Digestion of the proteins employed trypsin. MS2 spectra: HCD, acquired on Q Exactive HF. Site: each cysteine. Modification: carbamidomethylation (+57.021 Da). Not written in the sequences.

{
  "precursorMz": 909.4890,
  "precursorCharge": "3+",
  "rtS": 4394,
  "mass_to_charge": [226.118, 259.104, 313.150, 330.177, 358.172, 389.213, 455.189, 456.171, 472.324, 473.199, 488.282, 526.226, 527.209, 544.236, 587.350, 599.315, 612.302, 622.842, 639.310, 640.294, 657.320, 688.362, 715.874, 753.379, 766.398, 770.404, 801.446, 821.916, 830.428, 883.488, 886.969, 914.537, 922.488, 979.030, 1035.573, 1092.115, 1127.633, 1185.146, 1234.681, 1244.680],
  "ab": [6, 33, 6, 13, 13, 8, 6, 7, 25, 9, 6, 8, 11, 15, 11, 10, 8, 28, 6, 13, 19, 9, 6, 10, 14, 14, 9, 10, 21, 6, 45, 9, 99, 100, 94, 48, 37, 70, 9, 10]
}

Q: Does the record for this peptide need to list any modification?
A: Modifications to report: none.

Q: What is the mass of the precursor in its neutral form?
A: Result 2725.445 Da; calc: (m/z − 1.00728) × 3.

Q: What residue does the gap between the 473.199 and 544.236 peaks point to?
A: The match is alanine (A): gap 71.037, residue mass 71.037.

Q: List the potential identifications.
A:
1. SGNVDALLLALQTADMAALRDDLLAR, probability 0.99

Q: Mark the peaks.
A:
- y18^2, 979.030
- y17^2, 922.488
- y19^2, 1035.573
- y22^2, 1185.146
- y20^2, 1092.115
- y16^2, 886.969
- y21^2, 1127.633
- b3, 259.104
- y11^2, 622.842
- y4, 472.324
- y15^2, 830.428
- b7, 657.320
- b6, 544.236
- y14^2, 766.398
- b8, 770.404
- b4, 358.172
- a4, 330.177
- b7-NH3, 640.294
- y5, 587.350
- b6-NH3, 527.209
- b8-NH3, 753.379
- y11, 1244.680
- y15-NH3^2, 821.916
- y23^2, 1234.681
- b5, 473.199
- b6-H2O, 526.226
- b5-NH3, 456.171
- b5-H2O, 455.189
- b7-H2O, 639.310
- y13^2, 715.874
- b9, 883.488
Probable second peptide in the scan: FGVSAAAMAVAAAPGAGGAAAAEEQTEFNVILAEVGANK, 4+, precursor 908.71. Ions: y4 389.213, y5 488.282, y7 688.362, y8 801.446